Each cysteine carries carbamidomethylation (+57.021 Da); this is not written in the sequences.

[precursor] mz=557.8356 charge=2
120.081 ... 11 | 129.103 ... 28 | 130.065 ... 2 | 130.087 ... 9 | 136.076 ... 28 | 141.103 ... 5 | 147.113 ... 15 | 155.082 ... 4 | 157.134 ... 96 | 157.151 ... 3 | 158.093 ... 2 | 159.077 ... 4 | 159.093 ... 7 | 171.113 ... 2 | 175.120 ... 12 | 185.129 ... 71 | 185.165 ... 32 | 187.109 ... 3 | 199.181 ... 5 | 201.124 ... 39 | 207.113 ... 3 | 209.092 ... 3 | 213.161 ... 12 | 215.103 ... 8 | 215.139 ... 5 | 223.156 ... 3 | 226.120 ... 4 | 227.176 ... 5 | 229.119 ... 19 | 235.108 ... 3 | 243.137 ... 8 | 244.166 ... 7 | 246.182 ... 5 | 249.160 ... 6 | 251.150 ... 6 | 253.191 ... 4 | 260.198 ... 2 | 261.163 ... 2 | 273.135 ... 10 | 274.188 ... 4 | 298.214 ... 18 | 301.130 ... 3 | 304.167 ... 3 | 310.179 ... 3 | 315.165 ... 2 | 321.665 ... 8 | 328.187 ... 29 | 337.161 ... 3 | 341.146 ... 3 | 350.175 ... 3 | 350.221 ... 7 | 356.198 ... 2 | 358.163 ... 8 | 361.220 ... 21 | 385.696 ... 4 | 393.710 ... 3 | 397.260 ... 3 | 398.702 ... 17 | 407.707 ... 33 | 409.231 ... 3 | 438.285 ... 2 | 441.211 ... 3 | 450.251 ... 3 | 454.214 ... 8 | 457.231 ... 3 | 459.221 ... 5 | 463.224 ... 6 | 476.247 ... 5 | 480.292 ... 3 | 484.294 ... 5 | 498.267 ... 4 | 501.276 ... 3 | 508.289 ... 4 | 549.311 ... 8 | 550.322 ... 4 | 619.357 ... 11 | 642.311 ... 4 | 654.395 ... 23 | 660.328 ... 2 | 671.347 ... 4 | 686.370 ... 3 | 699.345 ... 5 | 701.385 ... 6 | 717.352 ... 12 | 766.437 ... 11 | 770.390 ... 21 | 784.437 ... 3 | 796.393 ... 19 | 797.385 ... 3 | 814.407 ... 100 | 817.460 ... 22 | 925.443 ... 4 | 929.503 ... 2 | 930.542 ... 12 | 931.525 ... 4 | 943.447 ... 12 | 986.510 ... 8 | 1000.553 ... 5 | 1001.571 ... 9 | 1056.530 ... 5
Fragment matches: 147.113 y1 +K, 260.198 y2 +L, 397.260 y3 +H, 484.294 y4 +S, 654.395 y6 +GL, 817.460 y7 +Y, 409.231 y7++, 930.542 y8 +L, 1001.571 y9 +A, 185.129 b2 +LA, 298.214 b3 +L, 129.103 y1-H2O, 130.087 y1-NH3, 157.134 a2, 136.076 imm(Y)
Candidates, best first:
* LALYGLSHLK | firm
Modified residues: none
Formula: C53H87N13O13
Calculated monoisotopic mass: 1113.6546 Da
Error: +1.8 ppm
Intensity explained: 33%
Bond coverage: 8 of 9
Protein match: Double-strand break repair protein (MRE11, Q9GZJ8)
Organism: Bombyx mori
Neutral mass: 1113.657 Da
Stretches of unproven order: G5-L6

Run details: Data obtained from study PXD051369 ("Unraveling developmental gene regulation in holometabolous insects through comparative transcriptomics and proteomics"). Organism of origin: Bombyx mori. Conditions of this sample: material: whole animal; time: pupa, day 3 post-pupation; stage: pupa. The digestion used trypsin. Acquired on Orbitrap Exploris 480 with HCD.